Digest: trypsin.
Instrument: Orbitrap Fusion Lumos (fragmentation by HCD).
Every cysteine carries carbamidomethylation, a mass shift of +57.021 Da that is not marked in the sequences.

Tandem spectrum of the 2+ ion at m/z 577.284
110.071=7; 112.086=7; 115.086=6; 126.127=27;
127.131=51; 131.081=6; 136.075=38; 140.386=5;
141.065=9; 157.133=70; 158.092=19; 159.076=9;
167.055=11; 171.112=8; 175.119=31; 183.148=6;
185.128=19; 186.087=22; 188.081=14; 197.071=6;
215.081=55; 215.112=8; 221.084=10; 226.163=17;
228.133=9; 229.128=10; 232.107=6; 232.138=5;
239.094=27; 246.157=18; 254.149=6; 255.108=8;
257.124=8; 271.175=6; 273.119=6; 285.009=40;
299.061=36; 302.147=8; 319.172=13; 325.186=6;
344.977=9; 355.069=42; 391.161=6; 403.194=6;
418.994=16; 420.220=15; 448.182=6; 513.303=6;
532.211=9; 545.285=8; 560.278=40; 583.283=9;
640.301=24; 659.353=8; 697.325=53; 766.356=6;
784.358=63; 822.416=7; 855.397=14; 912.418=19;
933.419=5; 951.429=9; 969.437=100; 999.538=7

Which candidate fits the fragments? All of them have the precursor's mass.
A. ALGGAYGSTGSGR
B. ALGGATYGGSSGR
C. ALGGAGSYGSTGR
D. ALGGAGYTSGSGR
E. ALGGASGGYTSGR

Candidate E. Count of matched b and y ions: 8 for A, 8 for B, 9 for C, 8 for D and 12 for E.

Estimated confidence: 99%
Fragment matches:
969.437  y11
157.133  a2
784.358  y8
697.325  y7
136.075  immonium Y
175.119  y1
640.301  y6
186.087  int GGA
912.418  y10
158.092  y1-17
185.128  b2
420.220  y4
855.397  y9
319.172  y3
583.283  y5
141.065  int AS-18
228.133  int LGG
951.429  y11-18
159.076  int AS
171.112  int LG
215.112  y2-17
302.147  y3-17
112.086  immonium R-17
403.194  y4-17
273.119  int GGAS
131.081  int AS-28
232.138  y2